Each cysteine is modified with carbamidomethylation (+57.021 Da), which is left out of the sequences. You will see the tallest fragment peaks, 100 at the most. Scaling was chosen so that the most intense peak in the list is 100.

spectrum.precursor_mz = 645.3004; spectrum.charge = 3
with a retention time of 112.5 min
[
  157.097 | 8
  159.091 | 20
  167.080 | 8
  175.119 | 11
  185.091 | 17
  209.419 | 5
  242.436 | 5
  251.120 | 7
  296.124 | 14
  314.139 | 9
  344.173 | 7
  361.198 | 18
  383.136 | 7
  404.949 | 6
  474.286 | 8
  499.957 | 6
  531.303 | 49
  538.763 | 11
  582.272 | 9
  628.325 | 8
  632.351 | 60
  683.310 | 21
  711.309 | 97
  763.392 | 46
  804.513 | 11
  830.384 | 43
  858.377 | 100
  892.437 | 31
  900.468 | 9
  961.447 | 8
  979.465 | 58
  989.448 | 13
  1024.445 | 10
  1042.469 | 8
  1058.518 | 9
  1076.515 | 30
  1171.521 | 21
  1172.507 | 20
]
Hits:
1. YRDFEFPSEMTGIWR (0.99)
Calculated monoisotopic mass: 1932.8829 Da
Error: -1.8 ppm
Bond coverage: 11 of 14
Protein match: Chloride intracellular channel protein 6 (CLIC6, Q96NY7)
Observed mass: 1932.879 Da
Peak annotations: 157.10: internal PS-28, 159.09: W immonium, 167.08: internal PS-18, 175.12: y1, 185.09: internal PS, 344.17: y2-17, 361.20: y2, 474.29: y3, 531.30: y4, 538.76: y9^2, 582.27: b4, 632.35: y5, 683.31: a5, 711.31: b5, 763.39: y6, 830.38: a6, 858.38: b6, 892.44: y7, 961.45: y8-18, 979.47: y8, 1024.45: b8-18, 1042.47: b8, 1076.52: y9

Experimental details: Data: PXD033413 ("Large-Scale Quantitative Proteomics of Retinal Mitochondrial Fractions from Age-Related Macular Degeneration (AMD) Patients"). Sample from Homo sapiens. The sample: material: retinal pigment epithelium, organelle-enriched fraction; clinical group: no AMD (Minnesota Grading System stage 1). Enzyme used for proteolysis: trypsin. Which instrument? Orbitrap Fusion Lumos.